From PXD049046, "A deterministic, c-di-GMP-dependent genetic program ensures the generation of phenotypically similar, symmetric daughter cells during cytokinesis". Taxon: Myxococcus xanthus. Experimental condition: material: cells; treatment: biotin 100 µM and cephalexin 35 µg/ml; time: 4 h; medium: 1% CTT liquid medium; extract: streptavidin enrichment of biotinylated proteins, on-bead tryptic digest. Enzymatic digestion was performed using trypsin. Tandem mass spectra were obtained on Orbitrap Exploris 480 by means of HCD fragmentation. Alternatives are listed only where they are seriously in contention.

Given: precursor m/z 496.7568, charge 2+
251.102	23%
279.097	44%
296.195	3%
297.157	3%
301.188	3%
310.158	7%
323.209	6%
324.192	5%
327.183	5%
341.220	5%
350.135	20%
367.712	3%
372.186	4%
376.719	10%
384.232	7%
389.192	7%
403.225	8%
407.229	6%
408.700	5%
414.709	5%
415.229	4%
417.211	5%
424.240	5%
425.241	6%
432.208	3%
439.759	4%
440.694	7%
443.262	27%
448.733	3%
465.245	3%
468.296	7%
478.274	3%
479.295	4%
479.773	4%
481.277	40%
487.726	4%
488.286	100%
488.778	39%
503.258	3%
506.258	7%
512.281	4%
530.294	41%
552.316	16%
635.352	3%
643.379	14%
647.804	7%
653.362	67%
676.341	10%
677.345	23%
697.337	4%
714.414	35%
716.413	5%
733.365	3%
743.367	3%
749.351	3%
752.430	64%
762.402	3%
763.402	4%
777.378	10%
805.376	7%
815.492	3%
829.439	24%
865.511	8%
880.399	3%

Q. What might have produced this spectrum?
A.
  YDAISPQAK: 99%

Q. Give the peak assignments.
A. a2 251.102; b2 279.097; internal PQA 297.157; b3 350.135; y8++ 415.229; y4 443.262; y5-H2O 512.281; y5 530.294; y6 643.379; y7 714.414; y8 829.439

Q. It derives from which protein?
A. Immunity MXAN-0049 protein domain-containing protein (HNV28_30920, A0A7Y4MUG1), residues 144 to 152.

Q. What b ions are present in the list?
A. b2 and b3.

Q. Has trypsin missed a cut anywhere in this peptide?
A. No.